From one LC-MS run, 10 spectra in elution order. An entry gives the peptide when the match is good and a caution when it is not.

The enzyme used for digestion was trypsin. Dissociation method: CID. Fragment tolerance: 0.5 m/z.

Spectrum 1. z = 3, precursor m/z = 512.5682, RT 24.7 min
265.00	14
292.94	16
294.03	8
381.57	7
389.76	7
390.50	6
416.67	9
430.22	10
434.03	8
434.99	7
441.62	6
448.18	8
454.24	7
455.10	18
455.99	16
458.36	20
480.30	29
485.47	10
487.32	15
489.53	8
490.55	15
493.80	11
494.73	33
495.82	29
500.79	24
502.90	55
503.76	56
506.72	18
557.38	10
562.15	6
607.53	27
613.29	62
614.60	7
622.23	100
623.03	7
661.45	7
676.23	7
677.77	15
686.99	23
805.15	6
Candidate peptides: {"YEETHAELEASQ[Deamidated]K": "85%", "none of these": "15%"}
Modified residues: deamidation on Q12 | Intensity explained: 35% | Bond coverage: 5 of 12 | Precursor neutral mass: 1534.683 Da
Peak identities: y4 = 434.03 | y6 = 676.23 | y11++ = 622.23 | y12+++ = 458.36 | b2 = 292.94 | b8++ = 487.32 | y11-H2O++ = 613.29 | a2 = 265.00 | prec-H2O+++ = 506.72

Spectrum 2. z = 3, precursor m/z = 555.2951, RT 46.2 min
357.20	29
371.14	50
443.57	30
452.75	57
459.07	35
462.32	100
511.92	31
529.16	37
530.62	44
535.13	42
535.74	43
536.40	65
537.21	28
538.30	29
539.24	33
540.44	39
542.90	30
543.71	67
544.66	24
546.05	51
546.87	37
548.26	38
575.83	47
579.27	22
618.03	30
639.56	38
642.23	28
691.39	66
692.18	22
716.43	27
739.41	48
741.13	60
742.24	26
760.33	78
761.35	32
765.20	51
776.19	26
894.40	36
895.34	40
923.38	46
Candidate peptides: {"GQTVQQVYN[Deamidated]SVGALAK": "80%", "none of these": "20%"}
Precursor neutral mass: 1662.863 Da
Peak identities: y5 = 459.07 | y8 = 760.33 | y9 = 923.38 | y9++ = 462.32 | y10++ = 511.92 | y11++ = 575.83 | y12++ = 639.56 | b6 = 642.23 | b7 = 741.13 | b8++ = 452.75 | b7 M+1 = 742.24 | y8 M+1 = 761.35

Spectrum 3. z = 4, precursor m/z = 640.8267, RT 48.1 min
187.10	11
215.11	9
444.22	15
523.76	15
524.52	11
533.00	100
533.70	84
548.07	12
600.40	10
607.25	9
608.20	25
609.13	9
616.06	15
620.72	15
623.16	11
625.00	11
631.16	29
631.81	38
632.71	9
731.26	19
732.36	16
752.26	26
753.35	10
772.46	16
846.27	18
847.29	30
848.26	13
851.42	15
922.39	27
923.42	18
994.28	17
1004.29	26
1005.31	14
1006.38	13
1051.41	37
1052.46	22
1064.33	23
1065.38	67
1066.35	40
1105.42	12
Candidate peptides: {"GSGSVDETLFALPAASEPVIPSSAEK via the M+1 peak": "60%", "none of these": "40%"}
Precursor neutral mass: 2559.278 Da (M+1 peak)
Peak identities: y7 = 731.26 | b9 = 846.27 | b11 = 1064.33 | b16++ = 752.26

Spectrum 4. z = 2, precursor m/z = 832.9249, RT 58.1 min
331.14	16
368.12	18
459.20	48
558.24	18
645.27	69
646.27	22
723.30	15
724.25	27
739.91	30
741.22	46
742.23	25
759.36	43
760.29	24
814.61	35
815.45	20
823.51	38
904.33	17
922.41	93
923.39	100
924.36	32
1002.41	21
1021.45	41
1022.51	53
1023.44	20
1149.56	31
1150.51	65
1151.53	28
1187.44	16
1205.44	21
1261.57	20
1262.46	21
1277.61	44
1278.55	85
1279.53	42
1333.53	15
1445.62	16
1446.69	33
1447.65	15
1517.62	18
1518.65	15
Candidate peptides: {"GQTVQQVYN[Deamidated]SVGALAK via the M+1 peak": "90%"}
Modified residues: deamidation on N9 | Intensity explained: 76% | Bond coverage: 13 of 15 | Precursor neutral mass: 1663.835 Da (M+1 peak)
Peak identities: y3 = 331.14 | y5 = 459.20 | y6 = 558.24 | y7 = 645.27 | y8 = 760.29 | y9 = 923.39 | y10 = 1022.51 | y11 = 1150.51 | y12 = 1278.55 | y14++ = 739.91 | b7 = 741.22 | b8 = 904.33 | b11 = 1205.44 | b12 = 1262.46 | b13 = 1333.53 | b14 = 1446.69 | b15 = 1517.62 | y12-NH3 = 1261.57 | b4-H2O = 368.12 | b7-H2O = 723.30 | b7-NH3 = 724.25 | b9-NH3 = 1002.41 | b11-H2O = 1187.44 | prec-H2O++ = 823.51 | y7 M+1 = 646.27 | b7 M+1 = 742.23 | y9 M+1 = 924.36 | y10 M+1 = 1023.44 | y11 M+1 = 1151.53 | y12 M+1 = 1279.53 | b14 M+1 = 1447.65 | b15 M+1 = 1518.65

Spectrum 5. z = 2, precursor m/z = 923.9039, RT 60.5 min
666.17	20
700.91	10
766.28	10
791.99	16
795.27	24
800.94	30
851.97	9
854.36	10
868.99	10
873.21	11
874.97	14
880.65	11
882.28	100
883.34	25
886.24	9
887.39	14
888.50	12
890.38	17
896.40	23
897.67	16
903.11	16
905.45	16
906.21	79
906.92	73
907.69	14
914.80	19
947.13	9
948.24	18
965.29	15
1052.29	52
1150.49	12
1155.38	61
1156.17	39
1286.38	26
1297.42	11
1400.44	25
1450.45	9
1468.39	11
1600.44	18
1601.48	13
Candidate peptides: {"VFAENMCGLSEDATMTK": "99%"}
Modified residues: none | Intensity explained: 51% | Bond coverage: 7 of 16 | Precursor neutral mass: 1845.793 Da
Peak identities: y6 = 666.17 | y8 = 882.28 | y11 = 1155.38 | y12 = 1286.38 | y13 = 1400.44 | y13++ = 700.91 | y15 = 1600.44 | y15++ = 800.94 | b9 = 965.29 | b14 = 1468.39 | b9-NH3 = 948.24 | b14-H2O = 1450.45 | y7 or b7 = 795.27 | y10 or b10 = 1052.29 | prec-H2O++ = 914.80 | y8 M+1 = 883.34 | y15 M+1 = 1601.48

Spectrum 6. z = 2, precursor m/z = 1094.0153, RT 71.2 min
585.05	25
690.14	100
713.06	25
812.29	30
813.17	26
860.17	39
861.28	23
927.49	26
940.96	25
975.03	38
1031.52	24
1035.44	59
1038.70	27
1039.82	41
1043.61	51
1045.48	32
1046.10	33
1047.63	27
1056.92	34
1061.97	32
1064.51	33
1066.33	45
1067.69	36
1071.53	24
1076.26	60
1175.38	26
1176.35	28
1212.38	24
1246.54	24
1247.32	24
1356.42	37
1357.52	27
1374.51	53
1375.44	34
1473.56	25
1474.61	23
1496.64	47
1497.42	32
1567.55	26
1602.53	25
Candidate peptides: {"NDLQ[Deamidated]LQVQAEADGLADAEER via the M+1 peak": "85%", "none of these": "15%"}
Modified residues: deamidation on Q4 | Intensity explained: 42% | Bond coverage: 10 of 19 | Precursor neutral mass: 2186.016 Da (M+1 peak)
Peak identities: y6 = 690.14 | y8 = 860.17 | y9 = 975.03 | y10 = 1046.10 | y11 = 1175.38 | y12 = 1246.54 | y13 = 1374.51 | y14 = 1473.56 | b5 = 585.05 | b6 = 713.06 | b7 = 812.29 | b14 = 1496.64 | b15 = 1567.55 | y8 M+1 = 861.28 | y13 M+1 = 1375.44 | y14 M+1 = 1474.61

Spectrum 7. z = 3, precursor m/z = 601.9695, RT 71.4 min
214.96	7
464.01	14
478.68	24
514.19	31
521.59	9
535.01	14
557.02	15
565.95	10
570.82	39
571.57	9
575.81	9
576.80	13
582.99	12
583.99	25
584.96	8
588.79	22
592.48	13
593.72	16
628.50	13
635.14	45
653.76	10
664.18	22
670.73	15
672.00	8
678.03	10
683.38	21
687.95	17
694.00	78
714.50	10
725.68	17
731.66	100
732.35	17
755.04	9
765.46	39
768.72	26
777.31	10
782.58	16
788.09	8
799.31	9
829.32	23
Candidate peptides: {"YEELQ[Deamidated]ITAGKHGDSVR": "30%", "YEELQITAGKHGDSVR via the M+1 peak": "5%", "none of these": "65%"}
The extra dalton could be deamidation or an isotope peak.
Precursor neutral mass: 1802.887 Da
Peak identities (top candidate): y9++ = 464.01 | y10++ = 514.19 | y11++ = 570.82 | y12++ = 635.14 | b4 = 535.01 | b5 = 664.18 | b6 = 777.31 | b14++ = 765.46

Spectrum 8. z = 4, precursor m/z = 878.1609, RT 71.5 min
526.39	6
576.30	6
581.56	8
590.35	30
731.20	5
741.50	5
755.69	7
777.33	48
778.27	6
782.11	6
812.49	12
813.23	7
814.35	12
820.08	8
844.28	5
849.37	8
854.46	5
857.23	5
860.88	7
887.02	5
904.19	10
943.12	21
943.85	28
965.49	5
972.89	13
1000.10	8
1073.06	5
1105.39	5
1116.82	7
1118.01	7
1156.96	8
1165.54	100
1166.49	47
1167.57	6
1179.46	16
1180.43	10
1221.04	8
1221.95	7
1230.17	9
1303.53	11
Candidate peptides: {"FRC[Carbamidomethyl]PETLFQPSFIGMESAGIHETTYN[Deamidated]SIM[Oxidation]K via the M+1 peak": "90%"}
Modified residues: carbamidomethylation on C3, deamidation on N26 and oxidation on M29 | Intensity explained: 58% | Bond coverage: 7 of 29 | Precursor neutral mass: 3508.614 Da (M+1 peak)
Peak identities: y13++ = 741.50 | y15++ = 849.37 | y17++ = 943.85 | y18++ = 1000.10 | y21++ = 1165.54 | y21+++ = 777.33 | y22+++ = 820.08 | y23++ = 1303.53 | b7 = 904.19 | b8++ = 526.39 | b9 = 1179.46 | b9++ = 590.35 | b13++ = 812.49 | y21-H2O++ or y21-NH3++ = 1156.96 | b9 M+1 = 1180.43

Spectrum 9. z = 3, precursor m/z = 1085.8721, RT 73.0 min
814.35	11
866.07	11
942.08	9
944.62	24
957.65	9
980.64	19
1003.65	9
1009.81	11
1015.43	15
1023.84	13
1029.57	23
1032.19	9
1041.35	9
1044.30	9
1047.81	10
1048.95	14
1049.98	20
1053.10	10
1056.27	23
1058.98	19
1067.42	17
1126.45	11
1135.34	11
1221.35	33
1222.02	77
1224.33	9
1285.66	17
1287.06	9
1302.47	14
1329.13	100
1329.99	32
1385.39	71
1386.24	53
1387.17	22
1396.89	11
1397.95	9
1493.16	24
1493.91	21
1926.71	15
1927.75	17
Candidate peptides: {"AAQSQLSQGDLVVAIDGVNTDTMTHLEAQN[Deamidated]K": "35%", "AAQSQLSQGDLVVAIDGVNTDTMTHLEAQ[Deamidated]NK": "25%", "AAQSQLSQGDLVVAIDGVN[Deamidated]TDTMTHLEAQNK": "20%", "AAQSQLSQGDLVVAIDGVNTDTMTHLEAQNK via the M+1 peak": "5%", "none of these": "15%"}
Precursor neutral mass: 3254.594 Da
Peak identities (top candidate): y17++ = 944.62 | y19++ = 1029.57 | y23++ = 1222.02 | y24++ = 1285.66 | y25++ = 1329.13 | y26++ = 1385.39 | y28++ = 1493.16 | b8 = 814.35

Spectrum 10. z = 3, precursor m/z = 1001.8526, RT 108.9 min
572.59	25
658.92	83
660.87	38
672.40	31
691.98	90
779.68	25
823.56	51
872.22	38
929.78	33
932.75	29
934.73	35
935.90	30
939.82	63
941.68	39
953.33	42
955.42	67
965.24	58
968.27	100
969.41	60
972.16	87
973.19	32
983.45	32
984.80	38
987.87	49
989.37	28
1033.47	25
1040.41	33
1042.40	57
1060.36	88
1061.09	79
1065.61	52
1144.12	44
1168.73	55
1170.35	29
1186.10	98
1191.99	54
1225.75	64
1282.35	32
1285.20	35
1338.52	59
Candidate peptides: {"DLVILLYETALLSSGFSLEDPQTHANR via the M+1 peak": "30%", "DLVILLYETALLSSGFSLEDPQTHAN[Deamidated]R": "10%", "DLVILLYETALLSSGFSLEDPQ[Deamidated]THANR": "10%", "none of these": "50%"}
Precursor neutral mass: 3002.536 Da (M+1 peak)
Peak identities (top candidate): y7 = 823.56 | y18++ = 972.16 | y21++ = 1168.73 | y24++ = 1338.52 | b19++ = 1033.47 | y21+++ or y14++ = 779.68